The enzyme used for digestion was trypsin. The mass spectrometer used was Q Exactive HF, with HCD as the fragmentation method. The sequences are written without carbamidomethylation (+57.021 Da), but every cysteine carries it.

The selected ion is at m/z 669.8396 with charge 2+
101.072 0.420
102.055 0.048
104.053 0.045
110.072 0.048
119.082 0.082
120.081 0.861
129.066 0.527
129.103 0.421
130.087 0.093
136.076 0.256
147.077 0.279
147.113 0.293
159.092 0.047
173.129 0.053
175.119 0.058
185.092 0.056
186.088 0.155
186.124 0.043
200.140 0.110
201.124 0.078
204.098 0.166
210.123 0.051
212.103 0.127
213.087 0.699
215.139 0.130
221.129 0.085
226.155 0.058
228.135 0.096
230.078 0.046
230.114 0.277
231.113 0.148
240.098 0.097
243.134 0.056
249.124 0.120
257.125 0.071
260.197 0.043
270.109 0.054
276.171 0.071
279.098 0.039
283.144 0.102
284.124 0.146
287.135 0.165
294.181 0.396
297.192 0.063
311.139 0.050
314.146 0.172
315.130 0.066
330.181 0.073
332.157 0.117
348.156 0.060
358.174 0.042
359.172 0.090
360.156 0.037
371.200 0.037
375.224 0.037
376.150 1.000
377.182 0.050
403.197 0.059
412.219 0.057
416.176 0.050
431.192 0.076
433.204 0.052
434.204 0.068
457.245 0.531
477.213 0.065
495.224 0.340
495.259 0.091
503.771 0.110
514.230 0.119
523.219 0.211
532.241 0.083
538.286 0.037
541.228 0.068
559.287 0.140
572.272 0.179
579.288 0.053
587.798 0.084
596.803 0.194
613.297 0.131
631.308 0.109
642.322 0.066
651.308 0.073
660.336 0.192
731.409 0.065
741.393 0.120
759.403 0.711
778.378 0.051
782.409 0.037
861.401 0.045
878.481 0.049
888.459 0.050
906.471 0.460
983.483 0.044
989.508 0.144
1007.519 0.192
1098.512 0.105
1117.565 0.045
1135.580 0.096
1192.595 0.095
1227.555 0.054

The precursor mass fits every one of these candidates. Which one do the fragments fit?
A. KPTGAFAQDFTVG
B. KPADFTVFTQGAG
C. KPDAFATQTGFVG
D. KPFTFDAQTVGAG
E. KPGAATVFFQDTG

B, peptide KPADFTVFTQGAG. Looking at matched b and y ions, we get 1 for A, 15 for B, 3 for C, 6 for D and 1 for E.

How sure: 99%
Matched peaks:
| m/z | ion |
|---|---|
| 101.072 | immonium Q |
| 120.081 | immonium F |
| 129.066 | y2-H2O |
| 147.077 | y2 |
| 186.088 | y3-H2O |
| 204.098 | y3 |
| 226.155 | b2 |
| 257.125 | int QGA |
| 284.124 | int PAD |
| 287.135 | int TQG |
| 297.192 | b3 |
| 314.146 | y4-H2O |
| 315.130 | y4-NH3 |
| 332.157 | y4 |
| 358.174 | int TQGA |
| 359.172 | int FTQ-H2O |
| 371.200 | b7-H2O^2 |
| 377.182 | int FTQ |
| 412.219 | b4 |
| 416.176 | y5-NH3 |
| 431.192 | int PADF |
| 433.204 | y5 |
| 434.204 | int FTQG |
| 495.259 | b9-H2O^2 |
| 532.241 | int PADFT |
| 559.287 | b5 |
| 587.798 | b11-H2O^2 |
| 596.803 | b11^2 |
| 631.308 | int PADFTV |
| 642.322 | b6-H2O |
| 660.336 | b6 |
| 731.409 | a7 |
| 741.393 | b7-H2O |
| 759.403 | b7 |
| 878.481 | a8 |
| 888.459 | b8-H2O |
| 906.471 | b8 |
| 989.508 | b9-H2O |
| 1007.519 | b9 |
| 1117.565 | b10-H2O |
| 1135.580 | b10 |
| 1192.595 | b11 |